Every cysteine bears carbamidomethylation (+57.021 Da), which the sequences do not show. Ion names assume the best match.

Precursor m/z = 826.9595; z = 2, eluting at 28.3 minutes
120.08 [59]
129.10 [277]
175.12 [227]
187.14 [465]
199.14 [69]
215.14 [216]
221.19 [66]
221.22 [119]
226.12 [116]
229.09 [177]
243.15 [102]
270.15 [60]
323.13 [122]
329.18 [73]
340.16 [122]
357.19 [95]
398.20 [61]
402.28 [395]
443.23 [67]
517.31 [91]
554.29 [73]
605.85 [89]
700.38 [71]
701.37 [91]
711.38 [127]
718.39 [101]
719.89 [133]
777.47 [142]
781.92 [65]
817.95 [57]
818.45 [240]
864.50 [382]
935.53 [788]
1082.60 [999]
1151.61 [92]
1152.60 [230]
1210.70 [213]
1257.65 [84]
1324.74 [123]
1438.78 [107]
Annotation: 175.12 y1 +R; 402.28 y3 +KV; 517.31 y4 +D; 777.47 y6 +FI; 864.50 y7 +S; 935.53 y8 +A; 1082.60 y9 +F; 1210.70 y10 +K; 605.85 y10^2+; 1324.74 y11 +N; 1438.78 y12 +N; 719.89 y12^2+; 215.14 b2 +TL; 329.18 b3 +N; 443.23 b4 +N; 718.39 b6 +KF; 711.38 y12-NH3^2+; 554.29 b5-NH3; 700.38 b6-H2O; 701.37 b6-NH3; 187.14 a2; 817.95 parent-H2O^2+; 818.45 parent-NH3^2+; 229.09 int(NN); 243.15 int(NK); 357.19 int(NNK); 120.08 Imm-F
Peptide: TLNNKFASFIDKVR (99%)
PTMs: none
Share of listed intensity explained: 79%
Bond coverage: 10 of 13
Measured neutral mass: 1651.904 Da
Order not shown by the fragments: T1-L2, F9-I10, K12-V13

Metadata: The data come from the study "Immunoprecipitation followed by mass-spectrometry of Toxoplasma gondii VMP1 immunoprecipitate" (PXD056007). The sample was sourced from Toxoplasma gondii RH. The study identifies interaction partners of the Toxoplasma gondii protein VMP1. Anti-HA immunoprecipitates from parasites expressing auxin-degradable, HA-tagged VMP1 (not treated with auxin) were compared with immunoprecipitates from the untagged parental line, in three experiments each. Conditions of this sample: strain: RH TIR1; material: tachyzoites grown in human foreskin fibroblasts; genotype: parental (RHTIR1); treatment: no auxin (IAA); time: 48 h post-infection; extract: anti-HA immunoprecipitate. Peptides were produced with trypsin as the protease. For these measurements the instrument was Q Exactive HF and fragmentation was done by HCD.